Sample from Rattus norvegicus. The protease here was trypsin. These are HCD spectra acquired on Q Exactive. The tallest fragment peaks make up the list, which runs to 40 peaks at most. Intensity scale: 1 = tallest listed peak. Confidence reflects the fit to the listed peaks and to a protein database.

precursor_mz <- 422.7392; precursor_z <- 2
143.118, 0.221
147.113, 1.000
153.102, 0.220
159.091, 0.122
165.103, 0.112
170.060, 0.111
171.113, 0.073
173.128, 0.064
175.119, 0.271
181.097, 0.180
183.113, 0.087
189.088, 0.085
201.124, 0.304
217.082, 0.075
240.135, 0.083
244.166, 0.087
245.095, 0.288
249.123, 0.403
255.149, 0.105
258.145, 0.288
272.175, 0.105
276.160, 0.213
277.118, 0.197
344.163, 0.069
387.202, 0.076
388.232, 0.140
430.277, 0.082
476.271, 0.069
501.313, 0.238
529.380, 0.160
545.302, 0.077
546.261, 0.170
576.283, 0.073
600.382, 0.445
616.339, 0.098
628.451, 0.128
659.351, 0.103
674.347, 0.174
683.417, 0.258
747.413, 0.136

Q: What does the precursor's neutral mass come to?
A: In daltons, 843.464, from (m/z − 1.00728) × 2.

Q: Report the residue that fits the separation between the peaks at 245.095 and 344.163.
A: Between the peaks lies a gap of 99.068, matching valine (V), for which the residue mass is 99.068.

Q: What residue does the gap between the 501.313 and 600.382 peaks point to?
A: The gap is 99.069, which matches valine (V), residue mass 99.068.

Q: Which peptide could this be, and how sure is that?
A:
1. PM[+15.9949]VIVNR, 0.99

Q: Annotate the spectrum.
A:
600.382: y(5)
245.095: b(2)
175.119: y(1)
683.417: y(6)-64
501.313: y(4)
181.097: b(2)-64
388.232: y(3)
747.413: y(6)
344.163: b(3)

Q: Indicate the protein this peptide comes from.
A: Cytochrome P450 2D1 (Cyp2d1, P10633), residues 80 to 86; the same sequence is also encoded elsewhere (other genes: 2).

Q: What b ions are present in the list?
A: b2 and b3.

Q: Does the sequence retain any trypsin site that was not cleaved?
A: Missed cleavages: none.